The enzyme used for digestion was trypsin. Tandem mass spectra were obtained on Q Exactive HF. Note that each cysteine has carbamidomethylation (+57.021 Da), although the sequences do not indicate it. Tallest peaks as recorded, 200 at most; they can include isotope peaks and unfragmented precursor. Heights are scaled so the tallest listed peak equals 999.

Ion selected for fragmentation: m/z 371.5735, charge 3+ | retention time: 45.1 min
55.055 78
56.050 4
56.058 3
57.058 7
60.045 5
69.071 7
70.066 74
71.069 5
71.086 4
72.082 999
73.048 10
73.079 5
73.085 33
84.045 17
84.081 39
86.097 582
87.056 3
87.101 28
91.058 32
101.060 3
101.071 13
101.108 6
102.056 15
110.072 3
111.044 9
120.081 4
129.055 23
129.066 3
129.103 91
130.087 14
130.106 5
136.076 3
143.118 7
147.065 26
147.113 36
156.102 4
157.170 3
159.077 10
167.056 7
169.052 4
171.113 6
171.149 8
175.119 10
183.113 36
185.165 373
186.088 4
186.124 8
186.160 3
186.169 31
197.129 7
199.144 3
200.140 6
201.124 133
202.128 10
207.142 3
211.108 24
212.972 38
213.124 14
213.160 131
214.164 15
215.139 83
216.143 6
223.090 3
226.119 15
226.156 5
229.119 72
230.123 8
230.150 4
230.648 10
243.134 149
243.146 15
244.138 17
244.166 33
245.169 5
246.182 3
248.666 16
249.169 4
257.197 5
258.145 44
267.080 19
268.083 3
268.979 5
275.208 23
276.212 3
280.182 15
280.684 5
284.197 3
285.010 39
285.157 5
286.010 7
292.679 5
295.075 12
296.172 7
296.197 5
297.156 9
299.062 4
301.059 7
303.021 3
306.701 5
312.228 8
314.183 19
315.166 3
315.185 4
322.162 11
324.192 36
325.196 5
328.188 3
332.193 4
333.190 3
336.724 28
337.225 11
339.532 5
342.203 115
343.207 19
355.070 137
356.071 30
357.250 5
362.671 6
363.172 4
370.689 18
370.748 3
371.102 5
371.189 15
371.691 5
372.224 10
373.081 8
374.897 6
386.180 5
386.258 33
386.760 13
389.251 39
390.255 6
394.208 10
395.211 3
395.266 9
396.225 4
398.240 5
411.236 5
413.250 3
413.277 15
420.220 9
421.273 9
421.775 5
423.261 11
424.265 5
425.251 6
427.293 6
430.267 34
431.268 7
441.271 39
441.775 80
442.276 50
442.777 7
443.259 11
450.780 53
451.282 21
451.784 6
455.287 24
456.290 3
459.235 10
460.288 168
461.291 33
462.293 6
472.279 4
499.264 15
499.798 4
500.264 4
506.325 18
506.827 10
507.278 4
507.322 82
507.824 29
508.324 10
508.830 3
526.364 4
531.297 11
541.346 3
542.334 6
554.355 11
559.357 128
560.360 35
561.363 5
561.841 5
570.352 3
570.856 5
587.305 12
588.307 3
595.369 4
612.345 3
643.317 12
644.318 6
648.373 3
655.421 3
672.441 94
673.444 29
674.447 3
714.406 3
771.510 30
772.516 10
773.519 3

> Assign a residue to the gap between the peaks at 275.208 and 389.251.
Measured gap 114.043 versus residue mass 114.043: a match to asparagine (N).

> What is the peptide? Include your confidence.
VLEVLVANKK (prob. 99%)

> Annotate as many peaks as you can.
72.082,immonium V
86.097,immonium L/I
185.165,a2
460.288,y4
243.134,LE internal
201.124,EV-CO internal
213.160,b2
559.357,y5
342.203,b3
672.441,y6
129.103,y1-H2O
215.139,LE-CO internal
507.322,y9++
441.775,y8-H2O++
229.119,EV internal
450.780,y8++
442.276,y4-H2O
441.271,b4
389.251,y3
84.081,immonium K-NH3
324.192,b3-H2O
147.113,y1
560.360,y5 13C
461.291,y4 13C
386.258,y7++
73.085,immonium V 13C
771.510,y7
673.444,y6 13C
507.824,y9++ 13C
87.101,immonium L/I 13C
336.724,y6++
211.108,EV-H2O internal
455.287,LEVL internal
275.208,y2
451.282,y8++ 13C
343.207,b3 13C
314.183,ANK internal
84.045,immonium E-H2O
244.138,LE internal 13C
102.056,immonium E
413.277,a4
243.146,NK internal
214.164,b2 13C
280.182,y5++
130.087,y1-NH3
386.760,y7++ 13C
554.355,b5
443.259,y4-NH3
423.261,b4-H2O
337.225,y6++ 13C
508.324,y9++ 13C2
772.516,y7 13C
230.648,y4++
202.128,EV-CO internal 13C
230.123,EV internal 13C
312.228,VLV internal
143.118,VA-CO internal
171.113,VA internal
390.255,y3 13C
216.143,LE-CO internal 13C
451.784,y8++ 13C2
542.334,y5-NH3
101.108,immonium K
462.293,y4 13C2
257.197,y2-H2O
285.157,VAN internal
424.265,b4-H2O 13C
130.106,y1-H2O 13C
561.363,y5 13C2
325.196,b3-H2O 13C
280.684,y5++ 13C
398.240,LVAN internal
526.364,a5
315.185,ANK internal 13C
186.088,AN internal
413.250,VANK internal
674.447,y6 13C2
87.056,immonium N
773.519,y7 13C2
508.830,y9++ 13C3
284.197,LVA internal
655.421,y6-NH3
276.212,y2 13C
456.290,LEVL internal 13C

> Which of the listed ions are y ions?
y1, y2, y3, y4, y5, y6, y7, y8 and y9.